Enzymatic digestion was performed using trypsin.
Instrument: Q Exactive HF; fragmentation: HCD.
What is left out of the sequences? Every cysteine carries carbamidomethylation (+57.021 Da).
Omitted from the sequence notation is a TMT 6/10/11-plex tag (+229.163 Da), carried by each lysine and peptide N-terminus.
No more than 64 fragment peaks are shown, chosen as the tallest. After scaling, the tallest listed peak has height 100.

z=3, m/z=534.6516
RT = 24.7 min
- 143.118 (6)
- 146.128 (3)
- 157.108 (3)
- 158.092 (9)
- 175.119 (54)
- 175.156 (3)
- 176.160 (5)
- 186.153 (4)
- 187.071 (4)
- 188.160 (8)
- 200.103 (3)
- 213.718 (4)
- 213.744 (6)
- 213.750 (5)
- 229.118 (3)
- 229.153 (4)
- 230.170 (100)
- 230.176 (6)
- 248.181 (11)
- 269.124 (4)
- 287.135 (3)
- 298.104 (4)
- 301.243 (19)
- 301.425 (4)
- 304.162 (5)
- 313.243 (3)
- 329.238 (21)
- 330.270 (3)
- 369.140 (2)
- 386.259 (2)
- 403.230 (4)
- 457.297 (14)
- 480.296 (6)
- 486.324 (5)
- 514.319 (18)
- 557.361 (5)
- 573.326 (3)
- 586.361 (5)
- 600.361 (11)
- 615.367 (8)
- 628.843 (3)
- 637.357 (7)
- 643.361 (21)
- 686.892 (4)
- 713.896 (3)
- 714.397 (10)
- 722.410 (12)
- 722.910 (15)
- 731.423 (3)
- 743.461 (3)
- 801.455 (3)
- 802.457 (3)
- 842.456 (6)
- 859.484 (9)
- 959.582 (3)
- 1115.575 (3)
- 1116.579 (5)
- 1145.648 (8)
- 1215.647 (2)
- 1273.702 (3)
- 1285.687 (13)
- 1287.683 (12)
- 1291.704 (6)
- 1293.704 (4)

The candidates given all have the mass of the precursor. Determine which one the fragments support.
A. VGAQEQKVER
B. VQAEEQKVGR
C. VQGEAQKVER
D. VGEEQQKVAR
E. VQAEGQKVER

(C)
Per candidate, the matched b and y ions number 13 for A, 7 for B, 16 for C, 5 for D and 12 for E.

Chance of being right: 0.99
Assigned peaks:
175.119: y1
304.162: y2
403.230: y3
959.582: y6
480.296: y6++
1145.648: y8
573.326: y8++
1273.702: y9
637.357: y9++
329.238: b1
457.297: b2
514.319: b3
643.361: b4
714.397: b5
842.456: b6
600.361: b7++
157.108: y1-H2O
158.092: y1-NH3
287.135: y2-NH3
743.461: y4-NH3
628.843: y9-NH3++
301.243: a1
486.324: a3
615.367: a4
187.071: internal GE
200.103: internal AQ
229.118: internal VE
557.361: internal AQK
230.170: whole tag